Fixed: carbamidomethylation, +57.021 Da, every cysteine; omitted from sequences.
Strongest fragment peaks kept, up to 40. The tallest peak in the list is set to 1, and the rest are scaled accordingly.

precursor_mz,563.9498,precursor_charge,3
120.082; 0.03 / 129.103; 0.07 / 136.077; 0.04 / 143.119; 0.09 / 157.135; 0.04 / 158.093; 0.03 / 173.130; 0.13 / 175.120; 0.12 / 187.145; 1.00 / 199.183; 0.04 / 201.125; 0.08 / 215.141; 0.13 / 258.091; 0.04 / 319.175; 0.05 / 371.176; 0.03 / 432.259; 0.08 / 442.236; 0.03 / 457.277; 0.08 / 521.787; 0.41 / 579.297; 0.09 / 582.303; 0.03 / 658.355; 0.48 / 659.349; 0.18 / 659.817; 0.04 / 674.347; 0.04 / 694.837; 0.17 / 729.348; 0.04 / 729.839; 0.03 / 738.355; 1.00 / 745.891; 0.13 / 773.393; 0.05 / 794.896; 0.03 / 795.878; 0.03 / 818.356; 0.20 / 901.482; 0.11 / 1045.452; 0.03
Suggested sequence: TLSACDLRDPEISGR 0.99
PTMs: only the fixed ones | Elemental formula: C68H116N22O26S | Precursor mass error: +7.3 ppm | Bond coverage: 10 of 14 | Order not fixed by the main ion series: A4-C5, L7-R8, P10-E11, S13-G14
Matched peaks: 187.145 (a2), 738.355 (y13²⁺), 658.355 (y6), 521.787 (y9²⁺), 694.837 (y12²⁺), 215.141 (b2), 173.130 (int(LS-CO)), 175.120 (y1), 579.297 (y10²⁺), 432.259 (y4), 201.125 (int(LS)), 773.393 (y7), 319.175 (y3), 729.348 (y13-H2O²⁺), 158.093 (y1-NH3), 794.896 (y14²⁺)

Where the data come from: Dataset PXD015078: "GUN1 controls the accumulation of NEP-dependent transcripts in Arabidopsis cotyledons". Biological source: Arabidopsis thaliana. Recorded for this sample: strain: Col-0; genotype: wild type; material: seedlings (cotyledons); treatment: lincomycin; time: 6 days after sowing; extract: soluble protein fraction. Protease: trypsin. Which instrument? Q Exactive.